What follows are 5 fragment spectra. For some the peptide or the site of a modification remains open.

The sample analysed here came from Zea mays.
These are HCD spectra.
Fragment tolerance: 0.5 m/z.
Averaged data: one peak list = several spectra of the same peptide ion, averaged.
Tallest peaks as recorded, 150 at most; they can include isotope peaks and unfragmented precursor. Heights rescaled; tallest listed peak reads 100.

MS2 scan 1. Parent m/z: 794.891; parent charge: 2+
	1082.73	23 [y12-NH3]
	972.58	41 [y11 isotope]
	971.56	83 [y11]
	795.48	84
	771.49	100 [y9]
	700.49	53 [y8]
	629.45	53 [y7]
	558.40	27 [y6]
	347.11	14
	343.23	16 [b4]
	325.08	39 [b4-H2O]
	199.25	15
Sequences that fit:
  EAAAM[Oxidation]QAEAAALAAAGR - very likely, 90%
Mods: oxidation on M5
Chemical formula: C64H109N21O24S
Explained intensity: 79%

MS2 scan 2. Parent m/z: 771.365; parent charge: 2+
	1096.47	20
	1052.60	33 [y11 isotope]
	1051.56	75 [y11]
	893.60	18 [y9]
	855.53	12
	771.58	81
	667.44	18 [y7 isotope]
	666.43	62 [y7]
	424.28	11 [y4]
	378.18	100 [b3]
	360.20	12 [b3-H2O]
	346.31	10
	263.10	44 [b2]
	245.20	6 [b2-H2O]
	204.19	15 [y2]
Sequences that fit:
  DFDISAQVGQGGYGK - near certain, 99%
Mods: none
Chemical formula: C67H100N18O24
Explained intensity: 76%

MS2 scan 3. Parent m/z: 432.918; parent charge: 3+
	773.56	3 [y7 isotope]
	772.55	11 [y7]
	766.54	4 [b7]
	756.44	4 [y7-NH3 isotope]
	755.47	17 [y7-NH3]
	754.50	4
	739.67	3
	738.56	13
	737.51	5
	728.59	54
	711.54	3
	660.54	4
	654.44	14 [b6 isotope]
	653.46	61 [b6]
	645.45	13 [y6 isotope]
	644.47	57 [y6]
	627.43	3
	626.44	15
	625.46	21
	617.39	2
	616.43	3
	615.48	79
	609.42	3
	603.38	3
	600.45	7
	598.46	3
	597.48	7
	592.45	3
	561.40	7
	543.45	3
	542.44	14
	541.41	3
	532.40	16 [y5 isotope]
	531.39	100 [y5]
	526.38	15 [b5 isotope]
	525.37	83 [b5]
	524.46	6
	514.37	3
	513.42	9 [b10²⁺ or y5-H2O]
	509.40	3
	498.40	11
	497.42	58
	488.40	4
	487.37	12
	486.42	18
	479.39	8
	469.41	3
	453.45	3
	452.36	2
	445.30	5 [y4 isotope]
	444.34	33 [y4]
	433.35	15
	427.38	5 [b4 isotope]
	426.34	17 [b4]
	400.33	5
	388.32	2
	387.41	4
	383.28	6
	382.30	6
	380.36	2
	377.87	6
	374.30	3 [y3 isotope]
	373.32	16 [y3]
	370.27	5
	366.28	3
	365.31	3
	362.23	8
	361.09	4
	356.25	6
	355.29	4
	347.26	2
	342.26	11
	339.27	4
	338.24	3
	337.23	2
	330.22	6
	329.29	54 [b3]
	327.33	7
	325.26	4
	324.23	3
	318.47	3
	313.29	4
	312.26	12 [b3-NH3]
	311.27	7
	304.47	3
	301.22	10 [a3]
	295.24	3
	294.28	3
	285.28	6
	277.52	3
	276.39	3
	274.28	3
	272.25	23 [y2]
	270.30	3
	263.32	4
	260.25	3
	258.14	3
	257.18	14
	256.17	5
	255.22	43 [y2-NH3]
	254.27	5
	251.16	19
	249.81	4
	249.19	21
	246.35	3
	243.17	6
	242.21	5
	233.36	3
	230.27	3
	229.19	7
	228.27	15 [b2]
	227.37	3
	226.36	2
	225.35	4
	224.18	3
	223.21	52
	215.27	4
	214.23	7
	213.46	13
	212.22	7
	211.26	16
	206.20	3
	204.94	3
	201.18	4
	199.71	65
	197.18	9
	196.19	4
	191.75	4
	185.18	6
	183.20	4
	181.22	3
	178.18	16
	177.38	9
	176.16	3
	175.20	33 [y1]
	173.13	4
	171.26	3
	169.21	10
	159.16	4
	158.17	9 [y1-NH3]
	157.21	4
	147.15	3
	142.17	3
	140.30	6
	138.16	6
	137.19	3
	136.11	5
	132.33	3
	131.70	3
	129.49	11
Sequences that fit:
  ARTPVQLSATPR - near certain, 99%
Mods: none
Chemical formula: C55H97N19O17
Explained intensity: 41%

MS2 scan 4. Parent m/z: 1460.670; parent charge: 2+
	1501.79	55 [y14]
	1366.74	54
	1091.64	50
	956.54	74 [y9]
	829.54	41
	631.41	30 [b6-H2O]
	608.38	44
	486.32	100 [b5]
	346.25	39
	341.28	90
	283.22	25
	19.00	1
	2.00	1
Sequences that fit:
  ASQQAYPDPANLYAFQQAGASYAQM[Oxidation]GR - toss-up, 60%

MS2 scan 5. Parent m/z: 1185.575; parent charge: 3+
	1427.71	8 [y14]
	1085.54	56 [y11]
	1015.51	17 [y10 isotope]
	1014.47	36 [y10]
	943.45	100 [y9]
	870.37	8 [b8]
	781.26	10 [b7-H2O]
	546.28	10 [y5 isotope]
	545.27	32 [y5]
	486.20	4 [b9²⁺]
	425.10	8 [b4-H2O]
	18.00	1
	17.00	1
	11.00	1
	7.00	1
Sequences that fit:
  EQNAENLATASEAVEDVGAEVENVAAPSVDGILSR - toss-up, 60%